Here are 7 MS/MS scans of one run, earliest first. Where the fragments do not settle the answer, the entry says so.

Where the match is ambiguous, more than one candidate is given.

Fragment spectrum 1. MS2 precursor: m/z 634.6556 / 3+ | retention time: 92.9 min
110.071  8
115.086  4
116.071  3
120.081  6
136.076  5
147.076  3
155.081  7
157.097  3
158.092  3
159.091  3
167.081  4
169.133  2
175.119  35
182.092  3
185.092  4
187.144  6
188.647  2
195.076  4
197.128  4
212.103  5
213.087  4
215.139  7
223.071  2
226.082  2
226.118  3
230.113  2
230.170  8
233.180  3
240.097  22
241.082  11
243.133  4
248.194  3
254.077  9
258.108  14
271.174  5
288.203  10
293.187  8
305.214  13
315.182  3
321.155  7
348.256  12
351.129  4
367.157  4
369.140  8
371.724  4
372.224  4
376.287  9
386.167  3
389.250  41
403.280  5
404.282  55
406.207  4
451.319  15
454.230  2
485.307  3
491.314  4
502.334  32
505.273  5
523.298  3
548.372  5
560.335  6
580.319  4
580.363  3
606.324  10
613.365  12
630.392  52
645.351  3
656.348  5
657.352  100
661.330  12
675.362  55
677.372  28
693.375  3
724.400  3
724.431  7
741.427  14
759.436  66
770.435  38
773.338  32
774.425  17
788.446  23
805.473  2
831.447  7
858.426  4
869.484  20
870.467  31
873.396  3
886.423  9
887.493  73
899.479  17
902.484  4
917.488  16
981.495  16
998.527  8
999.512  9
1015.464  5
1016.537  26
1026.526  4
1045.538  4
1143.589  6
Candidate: [+304.2071]-VSS[+79.9663]DLEQEQLTIR
Reliability: very high, 98%
Molecular formula: C71[13C]7H134N19[15N]2O31P | Monoisotopic mass: 1900.9468 Da | Taxon: Rattus norvegicus
Labelled peaks: 158.092 is y1-NH3 | 175.119 is y1 | 187.144 is int(LT-CO) | 197.128 is int(LT-H2O) | 215.139 is int(LT) | 230.113 is int(EQ-CO) | 240.097 is int(EQ-H2O) | 243.133 is int(LE) | 258.108 is int(EQ) | 271.174 is y2-NH3 | 288.203 is y2 | 305.214 is whole tag | 372.224 is y3-NH3 | 376.287 is a1 | 386.167 is int(QEQ) | 389.250 is y3 | 404.282 is b1 | 485.307 is y4-NH3 | 491.314 is b2 | 502.334 is y4 | 560.335 is b3-H3PO4 | 613.365 is y5-NH3 | 630.392 is y5 | 675.362 is b4-H3PO4 | 741.427 is y6-H2O | 759.436 is y6 | 773.338 is b4 | 788.446 is b5-H3PO4 | 858.426 is a5 | 869.484 is y7-H2O | 870.467 is y7-NH3 | 886.423 is b5 | 887.493 is y7 | 917.488 is b6-H3PO4 | 998.527 is y8-H2O | 999.512 is y8-NH3 | 1015.464 is b6 | 1016.537 is y8 | 1045.538 is b7-H3PO4

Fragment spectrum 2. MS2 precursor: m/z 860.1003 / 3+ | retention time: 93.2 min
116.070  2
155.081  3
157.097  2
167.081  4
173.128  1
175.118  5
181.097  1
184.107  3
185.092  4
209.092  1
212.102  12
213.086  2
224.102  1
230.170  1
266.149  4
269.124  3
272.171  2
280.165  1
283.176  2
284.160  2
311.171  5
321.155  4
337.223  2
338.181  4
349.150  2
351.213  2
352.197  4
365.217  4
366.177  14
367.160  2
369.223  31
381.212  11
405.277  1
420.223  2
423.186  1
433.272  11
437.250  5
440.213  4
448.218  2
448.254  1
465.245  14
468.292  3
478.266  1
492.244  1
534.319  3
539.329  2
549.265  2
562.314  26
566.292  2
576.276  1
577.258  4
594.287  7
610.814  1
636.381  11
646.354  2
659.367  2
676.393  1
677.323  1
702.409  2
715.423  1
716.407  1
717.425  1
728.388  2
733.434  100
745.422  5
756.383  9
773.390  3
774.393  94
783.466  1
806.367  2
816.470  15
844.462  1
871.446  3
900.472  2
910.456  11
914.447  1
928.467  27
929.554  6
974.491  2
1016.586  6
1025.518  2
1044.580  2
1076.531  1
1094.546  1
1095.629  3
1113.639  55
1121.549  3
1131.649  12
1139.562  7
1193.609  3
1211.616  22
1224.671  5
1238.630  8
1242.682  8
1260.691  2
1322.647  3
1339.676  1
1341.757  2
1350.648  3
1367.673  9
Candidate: [+304.2071]-QEPDPGPNVEPSIT[+79.9663]PPAVPPR
Reliability: very high, 99%
Molecular formula: C105[13C]7H178N27[15N]2O38P | Monoisotopic mass: 2577.2801 Da
Labelled peaks: 155.081 is int(PG) | 157.097 is int(PS-CO) | 167.081 is int(PS-H2O) | 175.118 is y1 | 184.107 is int(PN-CO) | 185.092 is int(PS) | 212.102 is int(PN) | 213.086 is int(PD) | 266.149 is int(PPA) | 269.124 is int(GPN) | 272.171 is y2 | 311.171 is int(PNV) | 351.213 is y3-H2O | 352.197 is y3-NH3 | 365.217 is int(PPAV) | 366.177 is int(PGPN) | 367.160 is int(PDPG) | 369.223 is y3 | 405.277 is a1 | 433.272 is b1 | 440.213 is int(PNVE) | 465.245 is int(PGPNV) | 468.292 is y4 | 534.319 is a2 | 539.329 is y5 | 562.314 is b2 | 594.287 is int(PGPNVE) | 636.381 is y6 | 659.367 is b3 | 716.407 is y7-NH3 | 733.434 is y7 | 756.383 is b4-H2O | 774.393 is b4 | 816.470 is y8-H3PO4 | 871.446 is b5 | 900.472 is a6 | 910.456 is b6-H2O | 914.447 is y8 | 928.467 is b6 | 929.554 is y9-H3PO4 | 1016.586 is y10-H3PO4 | 1025.518 is b7 | 1113.639 is y11-H3PO4 | 1121.549 is b8-H2O | 1139.562 is b8 | 1193.609 is y11-H2O | 1211.616 is y11 | 1238.630 is b9 | 1242.682 is y12-H3PO4 | 1322.647 is y12-H2O | 1339.676 is a10 | 1341.757 is y13-H3PO4 | 1350.648 is b10-NH3 | 1367.673 is b10

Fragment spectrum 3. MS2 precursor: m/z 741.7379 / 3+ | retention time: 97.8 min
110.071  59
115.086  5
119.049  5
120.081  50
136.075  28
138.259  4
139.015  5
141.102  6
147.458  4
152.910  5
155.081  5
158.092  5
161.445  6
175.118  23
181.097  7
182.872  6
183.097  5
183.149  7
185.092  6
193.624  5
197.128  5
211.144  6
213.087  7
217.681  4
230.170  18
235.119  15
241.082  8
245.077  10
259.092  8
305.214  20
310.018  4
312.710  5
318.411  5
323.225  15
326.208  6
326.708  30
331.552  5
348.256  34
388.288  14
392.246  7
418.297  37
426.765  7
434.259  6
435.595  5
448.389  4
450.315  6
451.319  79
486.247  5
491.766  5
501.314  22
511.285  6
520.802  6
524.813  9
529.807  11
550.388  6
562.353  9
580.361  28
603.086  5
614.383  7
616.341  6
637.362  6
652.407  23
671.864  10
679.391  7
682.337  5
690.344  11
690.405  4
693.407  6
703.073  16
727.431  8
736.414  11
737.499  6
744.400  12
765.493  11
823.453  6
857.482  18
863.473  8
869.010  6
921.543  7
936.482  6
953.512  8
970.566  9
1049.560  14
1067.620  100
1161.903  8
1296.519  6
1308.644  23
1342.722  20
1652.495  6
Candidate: [+304.2071]-LPHISS[+79.9663]HPLLQDLAAAR
Reliability: high, 90%
Next best: [+304.2071]-LPHIS[+79.9663]SHPLLQDLAAAR [very low, 10%]
Molecular formula: C90[13C]7H161N26[15N]2O29P | Monoisotopic mass: 2222.1897 Da
Labelled peaks (best match): 110.071 is Imm-H | 158.092 is y1-NH3 | 175.118 is y1 | 305.214 is whole tag | 326.708 is b3++ | 418.297 is b1 | 426.765 is b5++ | 501.314 is y5 | 529.807 is b7-H3PO4++ | 616.341 is y6 | 652.407 is b3 | 737.499 is a4 | 744.400 is y7 | 765.493 is b4 | 857.482 is y8 | 921.543 is b6-H3PO4 | 970.566 is y9 | 1067.620 is y10

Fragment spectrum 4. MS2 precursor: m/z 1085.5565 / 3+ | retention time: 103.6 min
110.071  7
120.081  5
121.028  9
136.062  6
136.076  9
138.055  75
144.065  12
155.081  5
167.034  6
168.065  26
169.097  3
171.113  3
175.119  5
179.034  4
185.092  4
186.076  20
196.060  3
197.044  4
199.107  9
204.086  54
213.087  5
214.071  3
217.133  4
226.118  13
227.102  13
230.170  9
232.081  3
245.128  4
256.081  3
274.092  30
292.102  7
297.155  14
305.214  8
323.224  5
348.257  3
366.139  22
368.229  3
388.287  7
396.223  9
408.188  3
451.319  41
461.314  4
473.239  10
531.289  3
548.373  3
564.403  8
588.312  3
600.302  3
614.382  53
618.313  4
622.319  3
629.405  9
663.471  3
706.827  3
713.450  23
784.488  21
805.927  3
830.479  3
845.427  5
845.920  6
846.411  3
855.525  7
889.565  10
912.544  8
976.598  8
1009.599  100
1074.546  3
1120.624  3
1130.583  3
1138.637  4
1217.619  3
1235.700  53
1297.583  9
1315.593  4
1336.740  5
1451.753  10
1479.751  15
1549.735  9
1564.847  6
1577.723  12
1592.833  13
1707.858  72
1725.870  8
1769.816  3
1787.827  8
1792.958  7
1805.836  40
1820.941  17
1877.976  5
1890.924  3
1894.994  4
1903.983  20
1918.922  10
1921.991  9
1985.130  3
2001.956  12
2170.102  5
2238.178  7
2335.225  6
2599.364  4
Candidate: [+304.2071]-RVSGGSGSS[+79.9663]SSPFLDLTPEPGAAVYK[+304.2071]
Reliability: very low, 30%
Next best: [+304.2071]-RVSGGSGS[+79.9663]SSSPFLDLTPEPGAAVYK[+304.2071] [very low, 25%]; [+304.2071]-RVSGGSGSSSS[+79.9663]PFLDLTPEPGAAVYK[+304.2071] [very low, 15%]; [+304.2071]-RVSGGS[+79.9663]GSSSSPFLDLTPEPGAAVYK[+304.2071] [very low, 10%]
Labelled peaks (best match): 120.081 is Imm-F | 136.076 is Imm-Y | 155.081 is int(PG) | 171.113 is int(AV) | 185.092 is int(SP) | 199.107 is int(TP) | 217.133 is int(PF-CO) | 226.118 is int(PGA) | 227.102 is int(PE) | 245.128 is int(PF) | 297.155 is int(PGAA) | 305.214 is whole tag | 396.223 is int(PGAAV) | 451.319 is y1 | 461.314 is b1 | 473.239 is int(PFLD) | 531.289 is b9-H3PO4++ | 614.382 is y2 | 618.313 is b11-H3PO4++ | 629.405 is b3-H2O | 706.827 is b12-H2O++ | 713.450 is y3 | 784.488 is y4 | 830.479 is b6-H2O | 855.525 is y5 | 912.544 is y6 | 1009.599 is y7 | 1074.546 is b19-H3PO4++ | 1120.624 is y8-H2O | 1138.637 is y8 | 1235.700 is y9 | 1315.593 is b11-H2O | 1336.740 is y10 | 1479.751 is b13-H3PO4 | 1549.735 is a13 | 1564.847 is y12 | 1577.723 is b13 | 1592.833 is b14-H3PO4 | 1707.858 is b15-H3PO4 | 1787.827 is b15-H2O | 1805.836 is b15 | 1820.941 is b16-H3PO4 | 1890.924 is a16 | 1918.922 is b16 | 1921.991 is b17-H3PO4 | 2001.956 is b17-H2O

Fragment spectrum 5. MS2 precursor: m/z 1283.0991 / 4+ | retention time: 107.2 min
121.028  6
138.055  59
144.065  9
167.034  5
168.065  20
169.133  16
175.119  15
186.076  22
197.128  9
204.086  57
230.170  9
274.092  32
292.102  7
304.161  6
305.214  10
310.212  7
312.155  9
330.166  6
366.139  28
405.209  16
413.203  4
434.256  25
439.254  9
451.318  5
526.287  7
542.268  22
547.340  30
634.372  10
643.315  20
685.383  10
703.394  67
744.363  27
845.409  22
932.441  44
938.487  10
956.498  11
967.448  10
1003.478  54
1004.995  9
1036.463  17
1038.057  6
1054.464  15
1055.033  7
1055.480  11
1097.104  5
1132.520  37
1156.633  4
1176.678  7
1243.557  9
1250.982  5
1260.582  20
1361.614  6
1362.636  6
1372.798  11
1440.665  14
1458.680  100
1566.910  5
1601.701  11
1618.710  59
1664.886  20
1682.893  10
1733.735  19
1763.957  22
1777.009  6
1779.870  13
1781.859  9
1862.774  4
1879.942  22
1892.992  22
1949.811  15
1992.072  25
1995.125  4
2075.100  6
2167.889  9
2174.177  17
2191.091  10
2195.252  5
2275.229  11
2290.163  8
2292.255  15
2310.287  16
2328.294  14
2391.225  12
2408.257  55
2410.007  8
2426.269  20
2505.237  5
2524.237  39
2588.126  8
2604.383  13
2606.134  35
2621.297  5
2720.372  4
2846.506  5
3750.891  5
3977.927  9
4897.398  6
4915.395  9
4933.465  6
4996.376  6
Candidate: [+304.2071]-EISS[+79.9663]PSS[+79.9663]PVK[+304.2071]VEVTVTDPVLESMSEDC[+57.0215]PTQEASTTTHTER
Reliability: low, 60%
Next best: [+304.2071]-EISS[+79.9663]PS[+79.9663]SPVK[+304.2071]VEVTVTDPVLESMSEDC[+57.0215]PTQEASTTTHTER [very low, 35%]
Labelled peaks (best match): 169.133 is int(PV-CO) | 175.119 is y1 | 197.128 is int(PV) | 304.161 is y2 | 305.214 is whole tag | 310.212 is int(PVL) | 312.155 is int(DPV) | 330.166 is int(EVT) | 405.209 is y3 | 413.203 is int(VTDP) | 434.256 is b1 | 439.254 is int(PVLE) | 526.287 is int(PVLES) | 542.268 is y4 | 547.340 is b2 | 634.372 is b3 | 643.315 is y5 | 703.394 is b4-H3PO4 | 744.363 is y6 | 845.409 is y7 | 932.441 is y8 | 967.448 is b6-H2O | 1003.478 is y9 | 1004.995 is b12++ | 1132.520 is y10 | 1243.557 is y11-NH3 | 1260.582 is y11 | 1440.665 is y13-H2O | 1458.680 is y13 | 1618.710 is y14 | 1682.893 is b10-H3PO4 | 1733.735 is y15 | 1862.774 is y16 | 1879.942 is b11 | 1949.811 is y17 | 2167.889 is y19 | 2191.091 is b14-H2O | 2290.163 is b15-H2O | 2391.225 is b16-H2O | 2410.007 is y21 | 2426.269 is b17-H3PO4 | 2524.237 is b17 | 2588.126 is y23-H2O | 2606.134 is y23 | 2621.297 is b18 | 2720.372 is b19 | 3977.927 is y33

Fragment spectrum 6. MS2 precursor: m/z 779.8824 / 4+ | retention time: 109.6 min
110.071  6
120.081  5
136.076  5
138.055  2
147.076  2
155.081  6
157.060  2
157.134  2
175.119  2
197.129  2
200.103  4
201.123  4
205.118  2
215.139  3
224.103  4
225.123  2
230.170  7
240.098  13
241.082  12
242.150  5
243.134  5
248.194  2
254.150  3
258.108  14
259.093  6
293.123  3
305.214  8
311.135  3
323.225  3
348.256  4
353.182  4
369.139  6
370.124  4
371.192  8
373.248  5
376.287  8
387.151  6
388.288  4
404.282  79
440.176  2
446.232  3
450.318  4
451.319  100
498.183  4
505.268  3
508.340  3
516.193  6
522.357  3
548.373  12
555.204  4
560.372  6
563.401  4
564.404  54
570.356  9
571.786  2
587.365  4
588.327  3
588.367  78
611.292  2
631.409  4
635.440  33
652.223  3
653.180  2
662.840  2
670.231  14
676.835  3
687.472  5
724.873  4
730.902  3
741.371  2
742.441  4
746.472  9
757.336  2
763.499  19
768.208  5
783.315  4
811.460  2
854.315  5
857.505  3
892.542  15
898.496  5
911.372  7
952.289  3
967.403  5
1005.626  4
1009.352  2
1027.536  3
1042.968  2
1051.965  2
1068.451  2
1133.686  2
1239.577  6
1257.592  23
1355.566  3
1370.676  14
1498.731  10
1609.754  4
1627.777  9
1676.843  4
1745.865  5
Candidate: [+304.2071]-VPSPGS[+79.9663]SEDDLQEEEQLEQAIK[+304.2071]
Reliability: low, 60%
Next best: [+304.2071]-VPSPGSS[+79.9663]EDDLQEEEQLEQAIK[+304.2071] [low, 40%]
Taxon: Rattus norvegicus
Labelled peaks (best match): 155.081 is int(PG) | 200.103 is int(QA) | 215.139 is int(LE-CO) | 225.123 is int(LE-H2O) | 240.098 is int(QE-H2O) | 241.082 is int(EE-H2O) | 242.150 is int(LQ) | 243.134 is int(LE) | 258.108 is int(QE) | 259.093 is int(EE) | 305.214 is whole tag | 353.182 is int(LQE-H2O) | 369.139 is int(QEE-H2O) | 371.192 is int(LQE) | 376.287 is a1 | 387.151 is int(QEE) | 404.282 is b1 | 451.319 is y1 | 516.193 is int(QEEE) | 560.372 is a3 | 564.404 is y2 | 570.356 is b3-H2O | 588.367 is b3 | 635.440 is y3 | 653.180 is int(PGS[+79.9663]SED) | 742.441 is b5 | 746.472 is y4-NH3 | 763.499 is y4 | 811.460 is b6-H3PO4 | 892.542 is y5 | 898.496 is b7-H3PO4 | 1005.626 is y6 | 1027.536 is b8-H3PO4 | 1133.686 is y7 | 1257.592 is b10-H3PO4 | 1355.566 is b10 | 1370.676 is b11-H3PO4 | 1498.731 is b12-H3PO4 | 1627.777 is b13-H3PO4

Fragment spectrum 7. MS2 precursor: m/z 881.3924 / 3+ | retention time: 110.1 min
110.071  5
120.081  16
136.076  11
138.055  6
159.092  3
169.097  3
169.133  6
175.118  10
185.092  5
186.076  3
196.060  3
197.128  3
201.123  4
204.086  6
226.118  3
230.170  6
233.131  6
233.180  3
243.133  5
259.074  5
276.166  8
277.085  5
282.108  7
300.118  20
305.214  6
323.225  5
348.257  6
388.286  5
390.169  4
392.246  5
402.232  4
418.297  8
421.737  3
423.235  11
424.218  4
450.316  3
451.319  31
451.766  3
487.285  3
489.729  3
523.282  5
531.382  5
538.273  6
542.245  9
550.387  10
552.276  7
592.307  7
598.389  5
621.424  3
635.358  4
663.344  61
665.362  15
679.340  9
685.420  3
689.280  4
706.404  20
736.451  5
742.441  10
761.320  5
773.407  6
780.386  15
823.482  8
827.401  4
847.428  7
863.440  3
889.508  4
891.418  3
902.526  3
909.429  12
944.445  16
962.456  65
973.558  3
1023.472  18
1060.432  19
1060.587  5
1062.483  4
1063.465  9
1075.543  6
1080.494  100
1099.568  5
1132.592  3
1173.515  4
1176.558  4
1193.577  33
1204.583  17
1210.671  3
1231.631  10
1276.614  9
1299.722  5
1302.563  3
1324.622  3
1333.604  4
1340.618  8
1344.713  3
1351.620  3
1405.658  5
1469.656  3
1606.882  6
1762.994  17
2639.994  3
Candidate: [+304.2071]-SMS[+79.9663]APSDLEM[+15.9949]IGNEDLEFTR
Reliability: very high, 98%
Molecular formula: C101[13C]7H174N25[15N]2O43PS2 | Monoisotopic mass: 2641.1613 Da | Taxon: Rattus norvegicus
Labelled peaks: 120.081 is Imm-F | 169.097 is int(AP) | 175.118 is y1 | 185.092 is int(PS) | 243.133 is int(LE) | 259.074 is int(EM[+15.9949]-H2O) | 276.166 is y2 | 277.085 is int(EM[+15.9949]) | 282.108 is int(PSD-H2O) | 300.118 is int(PSD) | 305.214 is whole tag | 390.169 is int(LEM[+15.9949]) | 392.246 is b1 | 423.235 is y3 | 523.282 is b2 | 542.245 is int(PSDLE) | 552.276 is y4 | 592.307 is b3-H3PO4 | 663.344 is b4-H3PO4 | 665.362 is y5 | 689.280 is int(PSDLEM[+15.9949]) | 761.320 is b4 | 780.386 is y6 | 847.428 is b6-H3PO4 | 891.418 is y7-H2O | 909.429 is y7 | 962.456 is b7-H3PO4 | 1023.472 is y8 | 1060.432 is b7 | 1062.483 is y9-H2O | 1063.465 is y9-NH3 | 1075.543 is b8-H3PO4 | 1080.494 is y9 | 1173.515 is b8 | 1176.558 is y10-NH3 | 1193.577 is y10 | 1204.583 is b9-H3PO4 | 1276.614 is y11-CH4SO | 1302.563 is b9 | 1340.618 is y11 | 1351.620 is b10-H3PO4 | 1405.658 is y12-CH4SO | 1469.656 is y12

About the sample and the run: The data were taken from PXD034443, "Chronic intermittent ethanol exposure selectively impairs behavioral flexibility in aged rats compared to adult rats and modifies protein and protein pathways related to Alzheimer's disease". Biological source: Rattus norvegicus. Sample details: material: hippocampus; time: aged (70 weeks old at start); extract: phosphopeptide enrichment; tmt mix: ethanol gavage and water gavage rats; fraction: 4. enzyme=trypsin. Measured on Q Exactive HF.